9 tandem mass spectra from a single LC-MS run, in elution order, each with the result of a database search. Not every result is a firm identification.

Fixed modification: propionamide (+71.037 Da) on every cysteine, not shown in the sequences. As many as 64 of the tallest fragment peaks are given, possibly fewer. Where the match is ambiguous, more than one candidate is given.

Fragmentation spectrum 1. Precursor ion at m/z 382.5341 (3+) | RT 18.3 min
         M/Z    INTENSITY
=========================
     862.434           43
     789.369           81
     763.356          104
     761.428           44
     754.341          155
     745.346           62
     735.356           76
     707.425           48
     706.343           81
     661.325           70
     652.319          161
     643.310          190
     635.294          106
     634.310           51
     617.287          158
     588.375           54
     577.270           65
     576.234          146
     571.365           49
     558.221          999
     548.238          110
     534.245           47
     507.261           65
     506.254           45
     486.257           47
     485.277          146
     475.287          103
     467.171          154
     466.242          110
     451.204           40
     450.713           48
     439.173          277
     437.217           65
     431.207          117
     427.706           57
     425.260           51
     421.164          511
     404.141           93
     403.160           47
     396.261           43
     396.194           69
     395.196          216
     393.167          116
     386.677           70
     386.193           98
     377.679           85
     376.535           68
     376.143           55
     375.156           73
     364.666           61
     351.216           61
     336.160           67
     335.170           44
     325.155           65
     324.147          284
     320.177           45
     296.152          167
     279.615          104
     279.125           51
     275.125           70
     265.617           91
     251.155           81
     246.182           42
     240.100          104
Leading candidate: HWD(-h2o)HLTQVK (moderate); alternatively HWDHLT(-h2o)QVK (very weak)
Fragment matches, taking the likeliest candidate:
m/z 246.182: y2
m/z 475.287: y4
m/z 588.375: y5
m/z 324.147: b2
m/z 421.164: b3
m/z 558.221: b4
m/z 279.615: b4 2+
m/z 336.160: b5 2+
m/z 386.677: b6 2+
m/z 450.713: b7 2+
m/z 707.425: y6-H2O
m/z 754.341: b6-H2O
m/z 377.679: b6-H2O 2+
m/z 296.152: a2
m/z 393.167: a3
m/z 376.535: parent-H2O 3+
m/z 534.245: int. WD(-h2o)HL

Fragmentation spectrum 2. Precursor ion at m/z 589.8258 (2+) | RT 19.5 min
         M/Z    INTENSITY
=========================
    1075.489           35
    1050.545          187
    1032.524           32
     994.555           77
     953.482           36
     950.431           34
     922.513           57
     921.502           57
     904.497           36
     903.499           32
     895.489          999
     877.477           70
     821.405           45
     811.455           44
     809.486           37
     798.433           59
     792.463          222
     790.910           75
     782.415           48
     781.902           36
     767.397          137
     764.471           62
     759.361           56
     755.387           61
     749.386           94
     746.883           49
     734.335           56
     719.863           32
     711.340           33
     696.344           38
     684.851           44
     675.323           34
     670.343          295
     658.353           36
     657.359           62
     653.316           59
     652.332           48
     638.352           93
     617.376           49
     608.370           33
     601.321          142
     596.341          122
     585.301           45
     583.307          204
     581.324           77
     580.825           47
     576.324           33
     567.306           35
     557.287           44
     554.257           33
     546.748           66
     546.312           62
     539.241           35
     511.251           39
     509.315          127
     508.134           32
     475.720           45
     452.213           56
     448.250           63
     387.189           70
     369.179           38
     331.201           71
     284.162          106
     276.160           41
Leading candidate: SPVPKSPVE(-h2o)EK (weak); alternatively SPVPKSPVEE(-h2o)K (weak)
Fragment matches, taking the likeliest candidate:
m/z 276.160: y2
m/z 387.189: y3
m/z 583.307: y5
m/z 670.343: y6
m/z 798.433: y7
m/z 895.489: y8
m/z 448.250: y8 2+
m/z 994.555: y9
m/z 546.312: y10 2+
m/z 284.162: b3
m/z 509.315: b5
m/z 596.341: b6
m/z 792.463: b8
m/z 903.499: b9
m/z 1032.524: b10
m/z 369.179: y3-H2O
m/z 652.332: y6-H2O
m/z 653.316: y6-NH3
m/z 877.477: y8-H2O
m/z 764.471: a8
m/z 580.825: parent-H2O 2+
m/z 904.497: b9 iso1

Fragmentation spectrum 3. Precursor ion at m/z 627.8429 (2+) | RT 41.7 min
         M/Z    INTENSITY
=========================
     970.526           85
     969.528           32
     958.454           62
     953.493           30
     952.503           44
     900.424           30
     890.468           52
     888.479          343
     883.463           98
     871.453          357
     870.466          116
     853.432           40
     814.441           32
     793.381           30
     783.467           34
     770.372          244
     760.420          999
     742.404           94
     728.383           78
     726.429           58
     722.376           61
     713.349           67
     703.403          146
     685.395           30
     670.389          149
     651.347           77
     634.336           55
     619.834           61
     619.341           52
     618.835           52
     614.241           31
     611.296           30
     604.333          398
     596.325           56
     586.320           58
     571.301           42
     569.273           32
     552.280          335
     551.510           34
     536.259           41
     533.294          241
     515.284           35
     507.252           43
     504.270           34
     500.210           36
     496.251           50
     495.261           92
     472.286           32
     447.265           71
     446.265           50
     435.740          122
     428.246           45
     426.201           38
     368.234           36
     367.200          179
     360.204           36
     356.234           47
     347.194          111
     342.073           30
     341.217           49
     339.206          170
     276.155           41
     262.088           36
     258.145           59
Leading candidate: (pyro)-EGVVQGVASVAEK (moderate)
Fragment matches:
m/z 276.155: y2
m/z 347.194: y3
m/z 446.265: y4
m/z 533.294: y5
m/z 604.333: y6
m/z 703.403: y7
m/z 760.420: y8
m/z 888.479: y9
m/z 367.200: b4
m/z 495.261: b5
m/z 552.280: b6
m/z 651.347: b7
m/z 722.376: b8
m/z 258.145: y2-H2O
m/z 428.246: y4-H2O
m/z 515.284: y5-H2O
m/z 586.320: y6-H2O
m/z 685.395: y7-H2O
m/z 742.404: y8-H2O
m/z 870.466: y9-H2O
m/z 871.453: y9-NH3
m/z 435.740: y9-H2O 2+
m/z 969.528: y10-H2O
m/z 970.526: y10-NH3
m/z 890.468: b10-H2O
m/z 339.206: a4
m/z 618.835: parent-H2O 2+
m/z 619.341: parent-H2O 2+ iso1

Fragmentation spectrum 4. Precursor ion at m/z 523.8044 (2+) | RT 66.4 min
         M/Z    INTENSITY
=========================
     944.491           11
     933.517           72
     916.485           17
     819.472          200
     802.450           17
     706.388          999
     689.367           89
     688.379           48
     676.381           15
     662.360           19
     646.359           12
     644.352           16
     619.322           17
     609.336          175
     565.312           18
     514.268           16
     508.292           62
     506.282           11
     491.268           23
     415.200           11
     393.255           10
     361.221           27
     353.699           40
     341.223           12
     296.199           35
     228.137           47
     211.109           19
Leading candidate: LNLPTFSVR (very strong)
Monoisotopic mass: 1045.5920 Da | Order not shown by the fragments: S7-R9
Fragment matches:
m/z 361.221: y3
m/z 508.292: y4
m/z 609.336: y5
m/z 706.388: y6
m/z 353.699: y6 2+
m/z 819.472: y7
m/z 933.517: y8
m/z 228.137: b2
m/z 341.223: b3
m/z 491.268: y4-NH3
m/z 688.379: y6-H2O
m/z 689.367: y6-NH3
m/z 802.450: y7-NH3
m/z 916.485: y8-NH3
m/z 211.109: b2-NH3

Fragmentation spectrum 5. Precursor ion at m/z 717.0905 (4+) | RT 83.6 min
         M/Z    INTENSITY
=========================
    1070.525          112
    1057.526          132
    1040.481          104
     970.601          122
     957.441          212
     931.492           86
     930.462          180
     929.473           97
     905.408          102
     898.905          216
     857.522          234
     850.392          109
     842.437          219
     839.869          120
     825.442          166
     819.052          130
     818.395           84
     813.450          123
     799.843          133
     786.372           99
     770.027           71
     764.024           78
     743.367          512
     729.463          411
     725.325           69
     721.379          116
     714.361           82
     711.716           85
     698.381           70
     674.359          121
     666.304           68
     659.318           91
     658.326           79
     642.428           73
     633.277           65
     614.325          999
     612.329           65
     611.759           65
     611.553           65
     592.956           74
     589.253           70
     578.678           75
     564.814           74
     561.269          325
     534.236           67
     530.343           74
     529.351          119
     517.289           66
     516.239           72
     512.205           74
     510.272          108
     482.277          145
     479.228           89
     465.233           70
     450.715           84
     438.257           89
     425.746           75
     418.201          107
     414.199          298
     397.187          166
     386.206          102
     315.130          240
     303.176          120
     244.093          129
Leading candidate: DQAVFPQNGLVVSSVDVQSVEPVDQR, carrying an iron(III) ion in place of three protons (+52.911 Da) at an undetermined site (strong)
Fragment matches:
m/z 303.176: y2
m/z 418.201: y3
m/z 614.325: y5
m/z 743.367: y6
m/z 842.437: y7
m/z 929.473: y8
m/z 465.233: y8 2+
m/z 1057.526: y9
m/z 1040.481: y19 2+
m/z 244.093: b2
m/z 315.130: b3
m/z 414.199: b4
m/z 561.269: b5
m/z 658.326: b6
m/z 786.372: b7
m/z 957.441: b9
m/z 1070.525: b10
m/z 839.869: y15-H2O 2+
m/z 386.206: a4

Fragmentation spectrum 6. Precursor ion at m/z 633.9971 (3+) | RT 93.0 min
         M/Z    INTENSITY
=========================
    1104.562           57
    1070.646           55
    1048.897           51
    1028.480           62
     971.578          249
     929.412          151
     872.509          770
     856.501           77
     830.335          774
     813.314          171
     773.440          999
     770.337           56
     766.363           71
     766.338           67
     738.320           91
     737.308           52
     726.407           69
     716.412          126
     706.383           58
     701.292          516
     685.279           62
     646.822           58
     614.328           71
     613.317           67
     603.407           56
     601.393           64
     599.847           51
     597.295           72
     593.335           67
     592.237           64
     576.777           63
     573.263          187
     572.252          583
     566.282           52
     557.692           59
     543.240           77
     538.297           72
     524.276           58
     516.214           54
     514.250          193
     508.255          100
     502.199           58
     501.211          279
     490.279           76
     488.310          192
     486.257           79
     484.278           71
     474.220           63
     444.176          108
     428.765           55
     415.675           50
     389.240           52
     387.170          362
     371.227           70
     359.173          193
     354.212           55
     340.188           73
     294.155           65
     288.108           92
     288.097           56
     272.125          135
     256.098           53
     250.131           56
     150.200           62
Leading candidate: (fo)-MQVNAEEVVVGDLVEIK (strong)
Monoisotopic mass: 1898.9659 Da | Order not shown by the fragments: M1-Q2, E15-K17
Fragment matches:
m/z 389.240: y3
m/z 488.310: y4
m/z 601.393: y5
m/z 716.412: y6
m/z 773.440: y7
m/z 872.509: y8
m/z 971.578: y9
m/z 1070.646: y10
m/z 538.297: y15 3+
m/z 387.170: b3
m/z 501.211: b4
m/z 572.252: b5
m/z 701.292: b6
m/z 830.335: b7
m/z 929.412: b8
m/z 1028.480: b9
m/z 371.227: y3-H2O
m/z 813.314: b7-NH3
m/z 359.173: a3
m/z 272.125: int. VGD
m/z 444.176: int. NAEE

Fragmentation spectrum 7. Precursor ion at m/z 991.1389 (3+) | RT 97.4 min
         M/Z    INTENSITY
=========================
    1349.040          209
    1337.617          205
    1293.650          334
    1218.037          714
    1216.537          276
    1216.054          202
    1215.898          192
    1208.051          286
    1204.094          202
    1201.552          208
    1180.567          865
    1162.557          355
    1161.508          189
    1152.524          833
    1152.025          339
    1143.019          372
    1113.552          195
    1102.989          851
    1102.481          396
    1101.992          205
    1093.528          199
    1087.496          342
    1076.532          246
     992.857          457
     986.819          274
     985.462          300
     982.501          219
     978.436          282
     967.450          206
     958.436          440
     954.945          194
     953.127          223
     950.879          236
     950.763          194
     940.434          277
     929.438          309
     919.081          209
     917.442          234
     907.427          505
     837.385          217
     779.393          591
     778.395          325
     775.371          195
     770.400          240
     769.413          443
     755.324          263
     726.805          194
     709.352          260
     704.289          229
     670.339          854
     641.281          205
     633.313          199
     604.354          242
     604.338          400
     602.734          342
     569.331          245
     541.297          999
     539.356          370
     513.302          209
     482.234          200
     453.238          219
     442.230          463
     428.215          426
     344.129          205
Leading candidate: VAEQLEVGMVGVNEGLISSVECPFGGVK + an iron(III) ion in place of three protons (+52.911 Da) (site open) (weak)
Fragment matches:
m/z 604.338: y6
m/z 778.395: y7
m/z 907.427: y8
m/z 1093.528: y10
m/z 1180.567: y11
m/z 1293.650: y12
m/z 958.436: y18 2+
m/z 1101.992: y21 2+
m/z 1216.054: y23 2+
m/z 428.215: b4
m/z 541.297: b5
m/z 670.339: b6
m/z 769.413: b7
m/z 1113.552: b11
m/z 1162.557: y11-H2O
m/z 1143.019: y22-NH3 2+
m/z 940.434: b9-NH3
m/z 513.302: a5
m/z 985.462: parent-NH3 3+
m/z 442.230: int. AEQL

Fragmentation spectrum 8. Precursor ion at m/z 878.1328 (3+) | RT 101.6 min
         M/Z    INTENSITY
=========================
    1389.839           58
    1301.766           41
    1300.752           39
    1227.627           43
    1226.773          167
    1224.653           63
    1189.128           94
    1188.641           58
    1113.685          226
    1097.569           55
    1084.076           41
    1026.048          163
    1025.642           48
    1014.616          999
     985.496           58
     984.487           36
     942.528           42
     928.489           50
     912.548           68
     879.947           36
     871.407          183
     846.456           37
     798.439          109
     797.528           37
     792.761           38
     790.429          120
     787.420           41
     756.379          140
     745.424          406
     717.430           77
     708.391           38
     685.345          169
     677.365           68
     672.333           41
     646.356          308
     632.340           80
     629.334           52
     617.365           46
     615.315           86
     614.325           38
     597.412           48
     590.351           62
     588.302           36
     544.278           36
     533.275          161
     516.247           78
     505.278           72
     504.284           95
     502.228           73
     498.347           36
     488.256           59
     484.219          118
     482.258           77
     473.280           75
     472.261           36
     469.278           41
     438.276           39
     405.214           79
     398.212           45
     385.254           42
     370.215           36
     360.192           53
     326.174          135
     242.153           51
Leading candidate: GQAPLDPVYLPAALELLDAPEHFR (strong)
Monoisotopic mass: 2631.3697 Da | Order not shown by the fragments: G1-A3, P4-D6, P7-Y9, L10-E15, P20-R24
Fragment matches:
m/z 685.345: y5
m/z 756.379: y6
m/z 871.407: y7
m/z 984.487: y8
m/z 1097.569: y9
m/z 846.456: y15 2+
m/z 1026.048: y18 2+
m/z 1188.641: y21 2+
m/z 792.761: y21 3+

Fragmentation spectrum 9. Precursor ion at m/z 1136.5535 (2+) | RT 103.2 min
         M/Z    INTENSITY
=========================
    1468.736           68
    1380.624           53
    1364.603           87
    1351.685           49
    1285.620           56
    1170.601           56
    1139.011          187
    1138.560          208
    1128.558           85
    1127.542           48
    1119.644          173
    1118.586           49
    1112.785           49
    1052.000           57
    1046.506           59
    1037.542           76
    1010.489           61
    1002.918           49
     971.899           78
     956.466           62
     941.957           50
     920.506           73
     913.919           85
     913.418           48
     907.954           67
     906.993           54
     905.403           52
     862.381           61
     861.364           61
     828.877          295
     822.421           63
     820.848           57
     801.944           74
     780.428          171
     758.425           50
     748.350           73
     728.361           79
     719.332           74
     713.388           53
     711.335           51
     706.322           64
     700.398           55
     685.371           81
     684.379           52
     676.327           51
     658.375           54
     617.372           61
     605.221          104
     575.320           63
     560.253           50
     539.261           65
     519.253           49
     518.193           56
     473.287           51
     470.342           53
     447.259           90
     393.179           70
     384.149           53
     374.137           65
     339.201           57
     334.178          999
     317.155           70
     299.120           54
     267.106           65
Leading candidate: NSEAAM(ox)LQELNFGAYLGLPAF (moderate)
Fragment matches:
m/z 334.178: y3
m/z 447.259: y4
m/z 617.372: y6
m/z 780.428: y7
m/z 861.364: b8
m/z 1364.603: b12
m/z 384.149: b4-H2O
m/z 1127.542: parent-H2O 2+
m/z 339.201: int. GLPA

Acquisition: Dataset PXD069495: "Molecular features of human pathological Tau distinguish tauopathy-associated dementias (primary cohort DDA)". Source organism: Homo sapiens. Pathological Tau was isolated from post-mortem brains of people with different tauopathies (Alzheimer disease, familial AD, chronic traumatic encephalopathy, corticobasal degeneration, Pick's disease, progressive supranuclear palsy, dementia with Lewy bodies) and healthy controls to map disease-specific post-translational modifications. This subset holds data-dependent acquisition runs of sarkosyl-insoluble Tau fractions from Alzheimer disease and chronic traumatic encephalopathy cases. The sample: material: cerebral cortex; clinical group: chronic traumatic encephalopathy; extract: sarkosyl-insoluble fraction. The digest was prepared with trypsin. Instrument of acquisition: timsTOF Pro.